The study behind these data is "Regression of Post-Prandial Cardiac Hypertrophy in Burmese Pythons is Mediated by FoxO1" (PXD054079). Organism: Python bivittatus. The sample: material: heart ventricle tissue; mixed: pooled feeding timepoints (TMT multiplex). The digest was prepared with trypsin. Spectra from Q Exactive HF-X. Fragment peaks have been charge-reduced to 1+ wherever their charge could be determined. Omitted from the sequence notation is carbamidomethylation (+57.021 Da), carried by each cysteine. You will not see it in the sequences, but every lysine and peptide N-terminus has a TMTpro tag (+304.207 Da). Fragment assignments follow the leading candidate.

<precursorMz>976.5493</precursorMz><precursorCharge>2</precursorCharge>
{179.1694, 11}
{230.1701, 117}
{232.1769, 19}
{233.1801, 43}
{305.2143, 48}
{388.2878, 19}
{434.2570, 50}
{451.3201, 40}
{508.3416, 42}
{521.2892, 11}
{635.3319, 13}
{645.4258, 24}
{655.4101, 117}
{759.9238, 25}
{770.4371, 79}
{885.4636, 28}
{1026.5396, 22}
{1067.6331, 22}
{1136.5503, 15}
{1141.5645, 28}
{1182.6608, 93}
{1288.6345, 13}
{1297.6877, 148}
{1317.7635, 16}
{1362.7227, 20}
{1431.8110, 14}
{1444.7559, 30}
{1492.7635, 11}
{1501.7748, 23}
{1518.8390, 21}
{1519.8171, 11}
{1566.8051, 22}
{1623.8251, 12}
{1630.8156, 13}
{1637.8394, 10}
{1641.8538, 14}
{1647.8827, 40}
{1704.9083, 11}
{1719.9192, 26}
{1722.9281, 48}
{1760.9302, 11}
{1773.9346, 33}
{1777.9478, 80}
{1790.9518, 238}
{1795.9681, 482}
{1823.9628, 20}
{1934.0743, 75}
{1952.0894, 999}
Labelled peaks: y1 = 451.3201 | y2 = 508.3416 | y3 = 655.4101 | y4 = 770.4371 | y5 = 885.4636 | y6 = 1317.7635 | y7 = 1431.8110 | y8 = 1518.8390 | y8^2+ = 759.9238 | b1 = 434.2570 | b2 = 521.2892 | b3 = 635.3319 | b4 = 1067.6331 | b5 = 1182.6608 | b6 = 1297.6877 | b7 = 1444.7559 | b8 = 1501.7748 | parent = 1952.0894 | whole tag = 305.2143
Top candidate: ESNKDDFGK (very high, 99%)
Modifications: only the fixed ones; Calculated mass: 1951.0832 Da; Precursor mass error: +0.4 ppm; Cleavages seen: 8 of 8; Source protein: Titin (TTN, A0A9F5I8Y1); Protein's organism: Python bivittatus; Precursor neutral mass: 1951.084 Da; Order taken from the database: none